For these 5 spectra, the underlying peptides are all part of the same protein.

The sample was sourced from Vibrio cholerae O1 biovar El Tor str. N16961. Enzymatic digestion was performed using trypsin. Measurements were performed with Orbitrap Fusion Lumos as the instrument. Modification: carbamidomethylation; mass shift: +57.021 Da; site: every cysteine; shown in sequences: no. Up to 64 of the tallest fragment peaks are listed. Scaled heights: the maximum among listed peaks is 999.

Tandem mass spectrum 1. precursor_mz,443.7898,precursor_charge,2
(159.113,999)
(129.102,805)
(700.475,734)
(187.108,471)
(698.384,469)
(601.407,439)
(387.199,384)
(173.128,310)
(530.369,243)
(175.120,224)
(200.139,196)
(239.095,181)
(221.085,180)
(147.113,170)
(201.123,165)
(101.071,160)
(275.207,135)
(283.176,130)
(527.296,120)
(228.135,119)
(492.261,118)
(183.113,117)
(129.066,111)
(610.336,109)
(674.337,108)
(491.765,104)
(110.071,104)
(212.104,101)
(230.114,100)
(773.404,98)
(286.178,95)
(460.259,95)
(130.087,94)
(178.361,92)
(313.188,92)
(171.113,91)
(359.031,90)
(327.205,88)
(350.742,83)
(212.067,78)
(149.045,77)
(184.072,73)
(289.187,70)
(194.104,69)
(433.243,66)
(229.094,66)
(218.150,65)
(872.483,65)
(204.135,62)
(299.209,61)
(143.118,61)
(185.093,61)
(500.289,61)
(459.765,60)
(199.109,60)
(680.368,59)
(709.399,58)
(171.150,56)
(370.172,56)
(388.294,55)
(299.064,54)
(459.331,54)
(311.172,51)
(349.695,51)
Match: SVVAAAIKK
Match probability: 99%
Marked peaks:
159.113,a2
129.102,y1-H2O
700.475,y7
187.108,b2
601.407,y6
530.369,y5
147.113,y1
275.207,y2
286.178,b3
130.087,y1-NH3
313.188,int. VAAA
327.205,int. AAAI
350.742,y7++
388.294,y3
459.331,y4

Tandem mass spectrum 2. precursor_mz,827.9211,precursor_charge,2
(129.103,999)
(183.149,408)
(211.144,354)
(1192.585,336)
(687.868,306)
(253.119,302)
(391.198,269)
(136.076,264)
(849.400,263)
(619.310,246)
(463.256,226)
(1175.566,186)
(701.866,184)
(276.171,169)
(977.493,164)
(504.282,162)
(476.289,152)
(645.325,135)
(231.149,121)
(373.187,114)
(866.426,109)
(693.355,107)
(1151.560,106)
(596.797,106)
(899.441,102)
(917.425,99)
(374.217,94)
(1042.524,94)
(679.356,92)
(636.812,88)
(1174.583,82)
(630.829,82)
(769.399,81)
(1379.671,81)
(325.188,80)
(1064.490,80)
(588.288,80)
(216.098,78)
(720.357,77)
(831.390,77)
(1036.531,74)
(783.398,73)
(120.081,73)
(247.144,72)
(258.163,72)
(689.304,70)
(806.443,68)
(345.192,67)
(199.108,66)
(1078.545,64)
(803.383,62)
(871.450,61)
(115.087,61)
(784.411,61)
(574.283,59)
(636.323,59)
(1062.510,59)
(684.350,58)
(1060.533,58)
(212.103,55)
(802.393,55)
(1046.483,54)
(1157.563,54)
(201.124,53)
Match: KFDIDTEKTNPLYA
Match probability: 99%
Marked peaks:
183.149,int. PL-CO
211.144,int. PL
1192.585,b10
253.119,y2
391.198,b3
136.076,imm(Y)
849.400,b7
619.310,b5
463.256,y4
1175.566,b10-NH3
701.866,b12++
276.171,b2
977.493,b8
504.282,b4
476.289,a4
645.325,b11++
373.187,b3-H2O
693.355,b12-NH3++
1151.560,y10
596.797,b10++
636.812,b11-NH3++
1174.583,b10-H2O
1379.671,y12
325.188,int. NPL
588.288,b10-NH3++
216.098,int. TN
720.357,b6
831.390,b7-H2O
1036.531,y9
783.398,b13++
120.081,imm(F)
258.163,b2-H2O
806.443,y7
1078.545,b9
636.323,b11-H2O++
1060.533,b9-H2O
212.103,int. NP

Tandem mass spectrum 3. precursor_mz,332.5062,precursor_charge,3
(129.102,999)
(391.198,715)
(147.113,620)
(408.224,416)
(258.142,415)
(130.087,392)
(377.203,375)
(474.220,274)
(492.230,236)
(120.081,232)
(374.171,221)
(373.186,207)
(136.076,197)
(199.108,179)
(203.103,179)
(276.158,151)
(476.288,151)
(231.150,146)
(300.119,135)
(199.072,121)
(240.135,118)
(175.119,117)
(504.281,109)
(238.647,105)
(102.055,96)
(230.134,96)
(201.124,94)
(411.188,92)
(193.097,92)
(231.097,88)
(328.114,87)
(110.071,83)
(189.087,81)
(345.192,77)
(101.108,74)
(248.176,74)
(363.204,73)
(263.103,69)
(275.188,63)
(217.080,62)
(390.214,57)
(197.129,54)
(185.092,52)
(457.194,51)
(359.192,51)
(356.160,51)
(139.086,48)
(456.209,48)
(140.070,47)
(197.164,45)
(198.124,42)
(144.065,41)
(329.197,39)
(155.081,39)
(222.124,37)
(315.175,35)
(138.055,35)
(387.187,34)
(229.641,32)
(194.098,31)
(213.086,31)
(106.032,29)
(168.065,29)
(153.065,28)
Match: KFDIDTEK
Match probability: 99%
Marked peaks:
129.102,y1-H2O
391.198,b3
147.113,y1
258.142,y2-H2O
130.087,y1-NH3
377.203,y3
474.220,y4-H2O
492.230,y4
120.081,imm(F)
374.171,b3-NH3
373.186,b3-H2O
203.103,int. TE-CO
276.158,y2
476.288,a4
199.072,int. DT-H2O
504.281,b4
102.055,imm(E)
231.097,int. TE
189.087,int. DT-CO
101.108,a1
248.176,a2
363.204,a3
263.103,int. FD
217.080,int. DT
359.192,y3-H2O
213.086,int. TE-H2O

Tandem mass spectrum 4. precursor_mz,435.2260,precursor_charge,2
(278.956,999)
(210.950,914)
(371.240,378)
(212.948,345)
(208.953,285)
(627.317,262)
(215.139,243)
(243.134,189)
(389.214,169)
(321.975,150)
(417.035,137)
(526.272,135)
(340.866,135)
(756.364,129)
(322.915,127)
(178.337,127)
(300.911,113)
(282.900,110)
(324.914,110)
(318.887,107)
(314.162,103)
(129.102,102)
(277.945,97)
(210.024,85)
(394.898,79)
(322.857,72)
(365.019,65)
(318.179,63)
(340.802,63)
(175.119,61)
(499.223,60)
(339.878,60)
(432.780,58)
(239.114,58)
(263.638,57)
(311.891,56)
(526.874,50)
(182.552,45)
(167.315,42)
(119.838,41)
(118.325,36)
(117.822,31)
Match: LETHAGNK
Match probability: 99%
Marked peaks:
627.317,y6
215.139,a2
243.134,b2
389.214,y4
526.272,y5
756.364,y7
314.162,y6++
129.102,y1-H2O
318.179,y3
263.638,y5++

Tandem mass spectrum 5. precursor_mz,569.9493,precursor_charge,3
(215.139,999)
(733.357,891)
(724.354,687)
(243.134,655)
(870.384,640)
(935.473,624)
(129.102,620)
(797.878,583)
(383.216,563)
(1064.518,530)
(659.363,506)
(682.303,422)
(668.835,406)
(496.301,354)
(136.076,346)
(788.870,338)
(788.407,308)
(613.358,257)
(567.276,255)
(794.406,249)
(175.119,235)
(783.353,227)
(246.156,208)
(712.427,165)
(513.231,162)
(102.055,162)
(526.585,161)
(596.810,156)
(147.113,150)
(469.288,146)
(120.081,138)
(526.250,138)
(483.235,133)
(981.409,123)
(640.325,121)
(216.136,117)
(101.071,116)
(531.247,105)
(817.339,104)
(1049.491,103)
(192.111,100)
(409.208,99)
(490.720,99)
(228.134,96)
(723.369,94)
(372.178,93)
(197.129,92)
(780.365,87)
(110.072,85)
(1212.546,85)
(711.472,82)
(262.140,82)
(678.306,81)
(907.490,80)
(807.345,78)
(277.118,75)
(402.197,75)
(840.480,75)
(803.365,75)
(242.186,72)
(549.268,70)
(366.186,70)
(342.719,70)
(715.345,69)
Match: LEEGSKEFEYLHAR
Match probability: 99%
Marked peaks:
215.139,a2
733.357,y12++
724.354,y12-H2O++
243.134,b2
935.473,y7
797.878,y13++
383.216,y3
1064.518,y8
659.363,y5
668.835,y11++
496.301,y4
136.076,imm(Y)
788.870,y13-H2O++
788.407,y6
175.119,y1
246.156,y2
102.055,imm(E)
596.810,y9++
120.081,imm(F)
640.325,y10++
216.136,int. SK
192.111,y3++
372.178,b3
110.072,imm(H)
1212.546,b10
277.118,int. EF
402.197,int. EGSK
366.186,y3-NH3
Apparently also in the isolation window: LKELEVQSTDGTFDK [z=3] - y1 147.113, b2 242.186, y2 262.140, y3 409.208, y5 567.276, b5 613.358, y6 682.303, b6 712.427, y7 783.353, b7 840.480, y8 870.384

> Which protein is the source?
Pyruvate dehydrogenase E1 component (VC_2414, Q9KPF4).

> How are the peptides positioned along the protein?
LEEGSKEFEYLHAR (442-455), LETHAGNK (716-723), SVVAAAIKK (865-873), KFDIDTEK (873-880), KFDIDTEKTNPLYA (873-886).

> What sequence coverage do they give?
Sequence coverage is 5% (44 of 886 residues).